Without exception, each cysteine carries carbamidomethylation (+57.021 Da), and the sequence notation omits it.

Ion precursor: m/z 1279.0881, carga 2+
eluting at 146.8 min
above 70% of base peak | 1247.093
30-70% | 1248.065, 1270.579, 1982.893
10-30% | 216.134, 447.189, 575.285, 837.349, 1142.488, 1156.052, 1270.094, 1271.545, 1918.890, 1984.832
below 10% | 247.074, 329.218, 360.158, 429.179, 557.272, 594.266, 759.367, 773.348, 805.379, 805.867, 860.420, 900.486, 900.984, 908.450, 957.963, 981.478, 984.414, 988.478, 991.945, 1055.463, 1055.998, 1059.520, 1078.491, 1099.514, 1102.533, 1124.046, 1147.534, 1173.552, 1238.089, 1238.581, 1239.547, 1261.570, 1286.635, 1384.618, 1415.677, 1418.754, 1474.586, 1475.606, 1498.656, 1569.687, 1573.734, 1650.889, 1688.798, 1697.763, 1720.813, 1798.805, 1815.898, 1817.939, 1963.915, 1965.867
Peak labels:
594.266 → y5
837.349 → y8 +GGE
984.414 → y9 +F
1055.463 → y10 +A
1142.488 → y11 +S
1271.545 → y12 +E
1384.618 → y13 +L
1498.656 → y14 +N
1569.687 → y15 +A
1697.763 → y16 +Q
1798.805 → y17 +T
1982.893 → y19 +PS
991.945 → y19 2+
1055.998 → y20 2+ +K
1099.514 → y21 2+ +S
1156.052 → y22 2+ +L
247.074 → b2 +MD
360.158 → b3 +L
447.189 → b4 +S
575.285 → b5 +K
759.367 → b7 +PS
860.420 → b8 +T
988.478 → b9 +Q
1059.520 → b10 +A
1173.552 → b11 +N
1286.635 → b12 +L
1415.677 → b13 +E
1573.734 → b15 +SA
1720.813 → b16 +F
1963.915 → b19 +GGE
773.348 → y8-CH4SO
1078.491 → y11-CH4SO
1918.890 → y19-CH4SO
1965.867 → y19-NH3
1124.046 → y22-CH4SO 2+
1147.534 → y22-NH3 2+
429.179 → b4-H2O
557.272 → b5-H2O
1247.093 → precursor-CH4SO 2+
1270.094 → precursor-H2O 2+
1270.579 → precursor-NH3 2+
216.134 → internal SK
329.218 → internal LSK
Proposed peptide: MDLSKPSTQANLESAFGGESM[Oxidation]ANR [very high, 99%]
Formula: C104H169N31O40S2 | Monoisotopic mass: 2556.1585 Da | Precursor mass error: +1.2 ppm | Matched intensity: 78% | Neutral mass: 2556.162 Da | Order taken from the database: M1-D2, P6-S7, G17-E19, S20-R24

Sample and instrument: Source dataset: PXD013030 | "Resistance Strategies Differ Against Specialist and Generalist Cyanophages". Sample details: organism: Synechococcus; treatment: uninfected. For digestion, trypsin was used. Fragment spectra were generated by HCD and measured on Q Exactive.